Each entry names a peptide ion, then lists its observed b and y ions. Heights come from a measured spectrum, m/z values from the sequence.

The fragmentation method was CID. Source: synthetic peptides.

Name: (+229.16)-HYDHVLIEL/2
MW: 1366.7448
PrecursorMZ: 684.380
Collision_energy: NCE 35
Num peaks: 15
261.145 1 y2
374.229 2 y3
391.693 7 b4 2+
441.227 28 b5 2+
487.313 2 y4
497.769 68 b6 2+
554.311 62 b7 2+
586.381 1 y5
618.832 100 b8 2+
645.319 5 b3
723.440 2 y6
782.378 5 b4
881.447 13 b5
994.531 9 b6
1107.615 3 b7

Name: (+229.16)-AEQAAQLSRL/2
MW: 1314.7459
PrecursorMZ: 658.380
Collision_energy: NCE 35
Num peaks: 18
288.203 2 y2
301.207 13 b1
375.235 4 y3
430.250 28 b2
488.319 7 y4
508.280 2 y9 2+
558.308 18 b3
592.833 100 b9 2+
616.378 8 y5
629.346 34 b4
687.415 10 y6
700.383 23 b5
758.452 14 y7
828.441 43 b6
886.510 28 y8
941.525 18 b7
1015.553 18 y9
1028.557 8 b8

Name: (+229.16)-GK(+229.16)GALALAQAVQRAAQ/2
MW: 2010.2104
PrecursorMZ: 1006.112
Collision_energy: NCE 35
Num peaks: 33
445.252 3 y4
570.879 13 b8 2+
573.310 7 y5
634.908 34 b9 2+
644.450 19 b2
655.881 2 y13 2+
670.427 28 b10 2+
672.379 7 y6
701.471 11 b3
719.961 15 b11 2+
743.416 14 y7
772.508 31 b4
783.990 21 b12 2+
862.041 65 b13 2+
863.020 10 y15 2+
871.474 14 y8
885.592 32 b5
897.559 60 b14 2+
933.078 100 b15 2+
942.512 91 y9
956.629 39 b6
1055.596 23 y10
1069.713 31 b7
1126.633 31 y11
1140.750 24 b8
1239.717 18 y12
1268.809 22 b9
1310.754 9 y13
1339.846 18 b10
1367.775 32 y14
1438.915 17 b11
1566.973 7 b12
1725.033 2 y15

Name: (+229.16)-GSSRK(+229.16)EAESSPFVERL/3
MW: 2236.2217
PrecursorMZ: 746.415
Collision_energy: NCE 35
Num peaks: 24
288.203 12 y2
487.811 12 b5 2+
516.314 6 y4
532.275 6 y9 2+
552.332 38 b6 2+
587.851 25 b7 2+
617.357 6 b4
632.314 12 y11 2+
652.372 50 b8 2+
663.382 19 y5
695.888 19 b9 2+
760.435 19 y6
787.931 6 b11 2+
810.943 12 y12 2+
847.467 25 y7
861.465 44 b12 2+
888.994 12 y13 2+
910.999 31 b13 2+
932.510 12 y14 2+
934.499 31 y8
974.615 19 b5
976.026 100 y15 2+
1134.579 25 y10
1263.622 6 y11

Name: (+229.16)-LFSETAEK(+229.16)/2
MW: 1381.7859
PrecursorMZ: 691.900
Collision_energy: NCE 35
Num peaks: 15
343.254 64 b1
376.276 67 y1
447.243 2 y6 2+
490.323 53 b2
505.318 31 y2
576.355 37 y3
577.355 35 b3
677.403 84 y4
706.397 44 b4
806.446 26 y5
807.445 37 b5
878.482 20 b6
893.478 76 y6
1007.525 51 b7
1040.546 100 y7

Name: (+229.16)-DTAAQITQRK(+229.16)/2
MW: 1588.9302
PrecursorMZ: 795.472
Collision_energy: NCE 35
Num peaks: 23
345.197 6 b1
376.276 16 y1
446.245 3 b2
501.816 1 y6 2+
517.282 6 b3
532.377 3 y2
537.335 3 y7 2+
572.854 5 y8 2+
588.319 8 b4
607.838 8 b9 2+
623.377 100 y9 2+
660.435 2 y3
716.378 25 b5
761.483 12 y4
829.462 7 b6
874.567 6 y5
930.509 1 b7
1002.626 6 y6
1058.568 2 b8
1073.663 8 y7
1144.700 7 y8
1214.669 8 b9
1245.748 12 y9

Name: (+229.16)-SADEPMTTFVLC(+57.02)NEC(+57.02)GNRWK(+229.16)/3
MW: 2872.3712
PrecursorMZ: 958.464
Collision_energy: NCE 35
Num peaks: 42
317.202 4 b1
359.732 4 y3 2+
376.276 40 y1
388.239 8 b2
416.753 6 y4 2+
445.264 4 y5 2+
503.266 73 b3
525.279 12 y6 2+
562.355 17 y2
589.801 6 y7 2+
632.309 48 b4
646.822 6 y8 2+
718.456 8 y3
726.837 6 y9 2+
729.362 12 b5
783.379 25 y10 2+
832.499 17 y4
860.402 19 b6
889.521 17 y5
906.448 27 y12 2+
961.450 2 b7
1007.495 19 y14 2+
1049.551 12 y6
1062.497 12 b8
1073.016 4 y15 2+
1121.542 88 y16 2+
1156.519 23 b18 2+
1178.594 10 y7
1186.063 100 y17 2+
1209.566 15 b9
1243.577 17 y18 2+
1249.559 10 b19 2+
1279.095 10 y19 2+
1292.637 15 y8
1308.634 15 b10
1421.718 8 b11
1452.667 12 y9
1565.751 15 y10
1581.749 2 b12
1664.820 6 y11
1811.888 4 y12
1824.835 2 b14

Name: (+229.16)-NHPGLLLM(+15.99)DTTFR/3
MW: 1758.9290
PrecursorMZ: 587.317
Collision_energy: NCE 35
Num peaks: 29
318.177 23 b4 2+
322.187 6 y2
344.213 3 b1
374.719 46 b5 2+
393.676 2 y6 2+
423.235 5 y3
431.261 51 b6 2+
450.218 5 y7 2+
481.272 66 b2
487.803 30 b7 2+
506.760 3 y8 2+
524.283 15 y4
561.321 14 b8 2+
578.325 12 b3
618.834 13 b9 2+
635.346 1 b4
639.310 15 y5
640.339 100 y11 2+
669.358 2 b10 2+
708.869 1 y12 2+
719.882 15 b11 2+
748.430 6 b5
786.345 30 y6
793.416 3 b12 2+
861.514 5 b6
899.429 23 y7
974.598 2 b7
1012.513 11 y8
1125.597 2 y9

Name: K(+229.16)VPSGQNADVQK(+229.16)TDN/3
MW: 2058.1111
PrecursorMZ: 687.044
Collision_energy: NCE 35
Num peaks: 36
248.088 5 y2
349.135 6 y3
349.724 2 b5 2+
413.753 6 b6 2+
417.730 3 y5 2+
457.334 20 b2
467.264 4 y6 2+
470.774 8 b7 2+
506.293 28 b8 2+
524.777 5 y7 2+
554.386 3 b3
560.296 5 y8 2+
563.806 16 b9 2+
613.341 100 b10 2+
617.317 11 y9 2+
641.418 10 b4
677.370 26 b11 2+
698.440 2 b5
706.393 18 y4
709.857 2 y11 2+
753.373 1 y12 2+
801.900 30 y13 2+
826.498 3 b6
834.452 28 y5
851.434 4 y14 2+
855.999 46 b12 2+
906.523 12 b13 2+
933.520 8 y6
940.541 3 b7
964.036 5 b14 2+
1011.578 1 b8
1048.547 9 y7
1119.584 5 y8
1126.605 3 b9
1225.674 1 b10
1233.627 2 y9

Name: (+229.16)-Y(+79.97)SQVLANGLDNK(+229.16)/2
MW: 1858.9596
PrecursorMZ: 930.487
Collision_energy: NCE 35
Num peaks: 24
376.276 14 y1
445.251 4 y6 2+
473.200 26 b1
480.769 1 y7 2+
490.319 100 y2
560.232 7 b2
605.346 18 y3
688.290 23 b3
718.430 9 y4
775.451 47 y5
787.359 46 b4
889.494 61 y6
900.443 60 b5
960.531 53 y7
971.480 41 b6
1073.615 49 y8
1085.523 27 b7
1142.544 7 b8
1172.684 16 y9
1255.629 13 b9
1300.742 6 y10
1370.656 84 b10
1387.774 15 y11
1484.698 10 b11

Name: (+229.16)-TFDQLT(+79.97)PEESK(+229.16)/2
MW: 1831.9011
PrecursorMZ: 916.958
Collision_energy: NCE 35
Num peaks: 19
331.218 6 b1
376.276 19 y1
463.308 7 y2
478.286 2 b2
500.233 8 y6 2+
592.350 12 y3
593.313 50 b3
620.805 8 y8 2+
721.393 13 y4
751.852 3 y10 2+
818.446 100 y5
834.456 14 b5
999.460 2 y6
1015.470 2 b6
1112.523 4 b7
1241.565 2 b8
1370.608 4 b9
1457.640 2 b10
1502.698 1 y10

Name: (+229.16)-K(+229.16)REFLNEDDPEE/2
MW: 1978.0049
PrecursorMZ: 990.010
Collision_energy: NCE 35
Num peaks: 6
623.887 1 b6 2+
688.409 3 b7 2+
745.922 25 b8 2+
803.435 100 b9 2+
916.483 5 b11 2+
1605.864 1 b9

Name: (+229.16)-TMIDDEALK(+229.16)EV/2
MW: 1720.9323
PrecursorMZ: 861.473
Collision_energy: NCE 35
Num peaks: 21
331.218 11 b1
462.258 17 b2
574.306 9 y8 2+
575.342 21 b3
604.387 17 y3
630.848 2 y9 2+
690.369 68 b4
696.368 15 y10 2+
717.471 15 y4
738.413 72 b9 2+
788.508 32 y5
802.934 100 b10 2+
805.396 70 b5
917.551 45 y6
934.439 17 b6
1005.476 15 b7
1032.578 57 y7
1118.560 13 b8
1147.604 26 y8
1260.688 15 y9
1391.729 15 y10

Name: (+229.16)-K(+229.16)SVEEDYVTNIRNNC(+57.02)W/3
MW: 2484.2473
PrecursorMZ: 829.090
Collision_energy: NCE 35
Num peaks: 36
294.218 1 b1 2+
337.734 1 b2 2+
387.268 3 b3 2+
451.789 11 b4 2+
516.310 11 b5 2+
539.248 1 y8 2+
573.824 100 b6 2+
587.428 5 b1
655.356 31 b7 2+
670.314 4 y10 2+
674.460 1 b2
704.890 32 b8 2+
727.828 9 y11 2+
749.315 9 y5
755.414 17 b9 2+
773.529 4 b3
792.349 5 y12 2+
812.435 19 b10 2+
856.870 1 y13 2+
862.399 7 y6
868.977 8 b11 2+
902.571 3 b4
947.028 4 b12 2+
976.442 8 y7
1004.049 4 b13 2+
1031.614 3 b5
1061.071 7 b14 2+
1077.489 19 y8
1141.086 4 b15 2+
1146.641 4 b6
1176.558 7 y9
1309.704 3 b7
1339.621 12 y10
1408.772 1 b8
1454.648 3 y11
1583.691 1 y12